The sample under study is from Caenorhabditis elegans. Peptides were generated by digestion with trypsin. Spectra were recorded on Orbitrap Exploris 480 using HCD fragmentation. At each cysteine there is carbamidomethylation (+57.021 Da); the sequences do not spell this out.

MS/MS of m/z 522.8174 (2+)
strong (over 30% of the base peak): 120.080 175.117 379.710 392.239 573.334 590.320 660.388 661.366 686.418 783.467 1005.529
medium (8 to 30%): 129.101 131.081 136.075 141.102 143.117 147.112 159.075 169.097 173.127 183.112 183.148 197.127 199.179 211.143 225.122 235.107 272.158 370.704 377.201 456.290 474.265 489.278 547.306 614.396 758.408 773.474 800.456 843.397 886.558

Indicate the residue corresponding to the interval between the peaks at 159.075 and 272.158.
Peak-to-peak difference 113.083; matches leucine or isoleucine (L/I), residue mass 113.084.

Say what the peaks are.
m/z 660.388: y6
m/z 129.101: y1-H2O
m/z 131.081: a2
m/z 272.158: b3
m/z 773.474: y7
m/z 159.075: b2
m/z 147.112: y1
m/z 377.201: y3
m/z 547.306: y5
m/z 886.558: y8

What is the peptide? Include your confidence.
SALLLAVTEK (very high)

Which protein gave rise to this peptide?
Nucleolar protein 14 (nol-14, Q9N3Q9), residues 591 to 600.